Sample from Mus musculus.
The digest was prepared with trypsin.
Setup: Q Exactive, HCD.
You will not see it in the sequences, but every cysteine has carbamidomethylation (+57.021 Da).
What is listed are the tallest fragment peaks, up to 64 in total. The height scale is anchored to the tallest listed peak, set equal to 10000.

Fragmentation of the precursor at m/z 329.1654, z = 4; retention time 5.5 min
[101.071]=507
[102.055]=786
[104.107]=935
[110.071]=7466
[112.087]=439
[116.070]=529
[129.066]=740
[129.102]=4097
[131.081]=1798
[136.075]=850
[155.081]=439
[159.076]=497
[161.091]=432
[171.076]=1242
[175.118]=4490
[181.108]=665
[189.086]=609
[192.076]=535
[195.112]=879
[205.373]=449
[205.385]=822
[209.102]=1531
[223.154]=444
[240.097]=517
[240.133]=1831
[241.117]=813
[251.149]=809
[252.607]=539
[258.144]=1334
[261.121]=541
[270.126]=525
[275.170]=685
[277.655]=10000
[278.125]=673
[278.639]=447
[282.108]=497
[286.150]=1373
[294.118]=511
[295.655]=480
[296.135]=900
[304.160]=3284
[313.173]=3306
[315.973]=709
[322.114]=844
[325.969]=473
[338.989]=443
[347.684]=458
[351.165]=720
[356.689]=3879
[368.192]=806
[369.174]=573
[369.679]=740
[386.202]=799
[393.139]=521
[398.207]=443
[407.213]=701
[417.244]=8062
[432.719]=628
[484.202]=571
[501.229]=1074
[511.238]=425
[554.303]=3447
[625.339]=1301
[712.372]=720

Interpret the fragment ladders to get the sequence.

The precursor ion at m/z 329.1654 carries charge 4+, so its neutral mass is 1312.632 Da.

y ions read from the C-terminal end; the starting point is water plus a proton (19.018):
y1 175.118: +156.100 = R
y2 304.160: +129.042 = E
y3 417.244: +113.084 = L/I
y4 554.303: +137.059 = H
y5 625.339: +71.036 = A
y6 712.372: +87.033 = S
From: last y ion; to: whole peptide (MH+); difference: 601.27 = an unread stretch

b ladder, read from the N-terminal end, beginning with a proton (1.007):
b2 258.144: +257.137 = tentatively E + K, or R + T, order unknown
b3 386.202: +128.058 = Q
b4 501.229: +115.027 = D

The complement of y 712.372 lies 101.05 from b 501.229: T

Sequence with mass gaps: [257.137 Da]QDTSAHLER. Read L as L or I.

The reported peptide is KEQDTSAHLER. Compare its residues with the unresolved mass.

257.137 = KE (calculated 257.138)
Its calculated mass is 1312.637 Da, and the precursor gives 1312.632.

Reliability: very high
Annotated peaks: 101.071 is Q immonium; 102.055 is E immonium; 110.071 is H immonium; 112.087 is R-NH3 immonium; 131.081 is SA-CO internal; 159.076 is SA internal; 161.091 is TS-CO internal; 171.076 is TS-H2O internal; 175.118 is y1; 181.108 is AH-CO internal; 189.086 is TS internal; 209.102 is AH internal; 223.154 is HL-CO internal; 240.133 is b2-H2O; 241.117 is b2-NH3; 251.149 is HL internal; 258.144 is b2; 277.655 is y4++; 278.125 is SAH-H2O internal; 286.150 is y2-H2O; 296.135 is SAH internal; 304.160 is y2; 313.173 is y5++; 347.684 is y6-H2O++; 356.689 is y6++; 368.192 is b3-H2O; 369.174 is b3-NH3; 386.202 is b3; 398.207 is y7-H2O++; 407.213 is y7++; 417.244 is y3; 484.202 is b4-NH3; 501.229 is b4; 554.303 is y4; 625.339 is y5; 712.372 is y6